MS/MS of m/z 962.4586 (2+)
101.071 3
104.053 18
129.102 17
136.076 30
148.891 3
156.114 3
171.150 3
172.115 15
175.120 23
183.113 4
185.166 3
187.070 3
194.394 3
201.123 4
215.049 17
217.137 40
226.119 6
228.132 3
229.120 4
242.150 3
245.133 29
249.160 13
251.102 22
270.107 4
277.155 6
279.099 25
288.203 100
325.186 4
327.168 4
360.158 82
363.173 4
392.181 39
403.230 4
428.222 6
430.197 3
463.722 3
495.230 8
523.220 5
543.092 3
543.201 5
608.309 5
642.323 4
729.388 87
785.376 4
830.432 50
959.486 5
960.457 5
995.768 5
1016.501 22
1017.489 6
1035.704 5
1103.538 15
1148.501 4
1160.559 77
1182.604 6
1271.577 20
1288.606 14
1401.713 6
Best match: MLDYLQGSGETPQTDIR 99%
PTMs: none; Calculated mass: 1922.9044 Da; Matched intensity: 84%; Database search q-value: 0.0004; From protein: Neutral alpha-glucosidase AB (Ganab, Q8BHN3)
Fragment annotation: 175.120 [y1], 288.203 [y2], 403.230 [y3], 729.388 [y6], 830.432 [y7], 959.486 [y8], 1016.501 [y9], 1103.538 [y10], 1160.559 [y11], 1288.606 [y12], 1401.713 [y13], 245.133 [b2], 360.158 [b3], 523.220 [b4], 1271.577 [y12-NH3], 217.137 [a2], 495.230 [a4], 187.070 [internal GE], 201.123 [internal LD-CO], 226.119 [internal PQ], 229.120 [internal LD], 242.150 [internal LQ], 249.160 [internal YL-CO], 251.102 [internal DY-CO], 277.155 [internal YL], 279.099 [internal DY], 327.168 [internal TPQ], 392.181 [internal LDY], 101.071 [Imm-Q], 104.053 [Imm-M], 136.076 [Imm-Y]

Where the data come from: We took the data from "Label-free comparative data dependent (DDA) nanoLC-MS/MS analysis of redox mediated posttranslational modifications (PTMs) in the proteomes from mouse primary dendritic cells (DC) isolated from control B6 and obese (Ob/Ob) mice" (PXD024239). The sample was prepared from Mus musculus. Peptides were produced with trypsin as the protease. The instrument used was Q Exactive HF.